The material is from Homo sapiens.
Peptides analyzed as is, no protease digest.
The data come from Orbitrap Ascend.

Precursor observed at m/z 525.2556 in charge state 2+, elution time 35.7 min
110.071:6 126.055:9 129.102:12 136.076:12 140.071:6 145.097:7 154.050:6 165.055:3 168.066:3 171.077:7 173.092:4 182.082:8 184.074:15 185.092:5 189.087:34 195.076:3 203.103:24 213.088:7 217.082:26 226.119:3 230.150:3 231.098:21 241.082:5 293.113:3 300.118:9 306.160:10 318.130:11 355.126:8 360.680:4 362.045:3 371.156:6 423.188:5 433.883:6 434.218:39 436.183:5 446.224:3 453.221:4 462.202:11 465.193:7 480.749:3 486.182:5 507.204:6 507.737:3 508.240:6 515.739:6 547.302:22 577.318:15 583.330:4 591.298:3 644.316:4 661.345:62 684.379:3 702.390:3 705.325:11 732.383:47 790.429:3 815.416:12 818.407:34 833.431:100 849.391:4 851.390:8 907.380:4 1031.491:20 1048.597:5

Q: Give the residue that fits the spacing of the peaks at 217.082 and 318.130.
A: The spacing comes out at 101.048. That corresponds to threonine (T), residue mass 101.048.

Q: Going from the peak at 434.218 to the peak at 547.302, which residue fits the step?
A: Subtraction gives 113.084, which matches the residue mass of leucine or isoleucine (L/I) (113.084).

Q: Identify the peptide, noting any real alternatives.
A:
1. SETANIQRM	very strong

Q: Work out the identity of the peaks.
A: 145.097 is internal TA-CO, 173.092 is internal TA, 189.087 is a2, 203.103 is internal ET-CO, 213.088 is internal ET-H2O, 217.082 is b2, 231.098 is internal ET, 300.118 is b3-H2O, 306.160 is y2, 318.130 is b3, 371.156 is b4-H2O, 434.218 is y3, 486.182 is b5-NH3, 547.302 is y4, 644.316 is y5-NH3, 661.345 is y5, 732.383 is y6, 815.416 is y7-H2O, 833.431 is y7